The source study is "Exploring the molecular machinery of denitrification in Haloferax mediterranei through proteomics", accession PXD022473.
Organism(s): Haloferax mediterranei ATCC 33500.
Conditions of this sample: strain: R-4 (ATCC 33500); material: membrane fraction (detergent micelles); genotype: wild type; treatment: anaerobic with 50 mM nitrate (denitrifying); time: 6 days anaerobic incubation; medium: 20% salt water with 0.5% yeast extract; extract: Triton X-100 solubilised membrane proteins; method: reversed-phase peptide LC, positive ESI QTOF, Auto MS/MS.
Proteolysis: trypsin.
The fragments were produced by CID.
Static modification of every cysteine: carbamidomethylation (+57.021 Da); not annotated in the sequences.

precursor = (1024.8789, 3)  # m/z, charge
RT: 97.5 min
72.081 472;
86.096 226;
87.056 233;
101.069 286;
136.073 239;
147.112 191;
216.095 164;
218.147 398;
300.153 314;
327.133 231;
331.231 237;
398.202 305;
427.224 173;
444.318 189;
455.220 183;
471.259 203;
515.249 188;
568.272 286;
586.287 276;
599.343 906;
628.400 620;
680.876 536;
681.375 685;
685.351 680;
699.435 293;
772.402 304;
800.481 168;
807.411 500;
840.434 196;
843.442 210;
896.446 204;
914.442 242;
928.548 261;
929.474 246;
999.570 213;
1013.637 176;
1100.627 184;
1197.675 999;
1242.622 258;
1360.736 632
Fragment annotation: 72.08 is immonium V, 86.10 is immonium L/I, 87.06 is immonium N, 136.07 is immonium Y, 147.11 is y1, 216.10 is QS internal, 218.15 is y2, 300.15 is b3, 331.23 is y3, 398.20 is PTAQ internal, 444.32 is y4, 515.25 is b5, 568.27 is b6-H2O, 586.29 is b6, 599.34 is y12(2+), 628.40 is y6, 680.88 is y13(2+), 681.38 is y13(2+) 13C, 685.35 is b7, 699.44 is y7, 800.48 is y8, 896.45 is b10-H2O, 914.44 is b10, 928.55 is y9, 999.57 is y10, 1100.63 is y11, 1197.68 is y12, 1242.62 is b13, 1360.74 is y13
Best match: ADIQSAVSAATNLSVNAVYPTAQTAPSLIAK
Match confidence: 99%
Could also be: none close
Modifications: none; Elemental formula: C134H222N36O46; Precursor mass error: +0.3 ppm; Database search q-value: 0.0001; Protein match: Large ribosomal subunit protein uL10 (rplJ, I3R884); Species: Haloferax mediterranei